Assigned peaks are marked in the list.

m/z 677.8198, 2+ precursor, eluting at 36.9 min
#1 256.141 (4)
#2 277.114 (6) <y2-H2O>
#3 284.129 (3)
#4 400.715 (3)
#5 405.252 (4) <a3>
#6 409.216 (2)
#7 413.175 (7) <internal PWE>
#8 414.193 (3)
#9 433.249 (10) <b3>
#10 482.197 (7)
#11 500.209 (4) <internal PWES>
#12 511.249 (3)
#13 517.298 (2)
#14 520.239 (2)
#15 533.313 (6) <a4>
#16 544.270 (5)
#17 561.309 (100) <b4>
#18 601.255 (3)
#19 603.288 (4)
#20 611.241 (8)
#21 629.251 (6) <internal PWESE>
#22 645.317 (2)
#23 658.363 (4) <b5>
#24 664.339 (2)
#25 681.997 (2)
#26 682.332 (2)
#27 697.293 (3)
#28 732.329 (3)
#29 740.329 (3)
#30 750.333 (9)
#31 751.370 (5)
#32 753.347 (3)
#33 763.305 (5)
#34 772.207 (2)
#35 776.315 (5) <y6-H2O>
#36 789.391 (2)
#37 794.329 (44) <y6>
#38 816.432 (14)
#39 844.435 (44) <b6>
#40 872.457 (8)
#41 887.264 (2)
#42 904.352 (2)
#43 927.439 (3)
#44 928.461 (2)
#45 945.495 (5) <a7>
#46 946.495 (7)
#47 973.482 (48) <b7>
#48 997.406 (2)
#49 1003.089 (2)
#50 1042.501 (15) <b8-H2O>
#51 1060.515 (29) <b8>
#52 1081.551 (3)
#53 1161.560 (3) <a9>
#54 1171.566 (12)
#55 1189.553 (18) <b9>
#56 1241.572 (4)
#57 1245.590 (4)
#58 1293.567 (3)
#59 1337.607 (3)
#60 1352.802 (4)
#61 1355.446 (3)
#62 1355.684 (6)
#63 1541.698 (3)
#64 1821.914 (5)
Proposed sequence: RYIQPWESEF
Match confidence: 0.99
Error: -7.6 ppm
Organism: Homo sapiens

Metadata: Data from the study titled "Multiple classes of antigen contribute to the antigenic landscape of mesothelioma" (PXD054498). Taxon: Homo sapiens. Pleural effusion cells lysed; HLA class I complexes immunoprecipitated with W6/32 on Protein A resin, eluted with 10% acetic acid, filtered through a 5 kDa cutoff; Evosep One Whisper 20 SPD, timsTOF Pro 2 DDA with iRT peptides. Sample conditions: material: pleural effusion cells; clinical group: epithelioid malignant pleural mesothelioma; extract: HLA class I peptides (W6/32 immunoprecipitation). These peptides were analyzed without prior protease digestion. MS/MS acquired on Bruker Daltonics timsTOF series.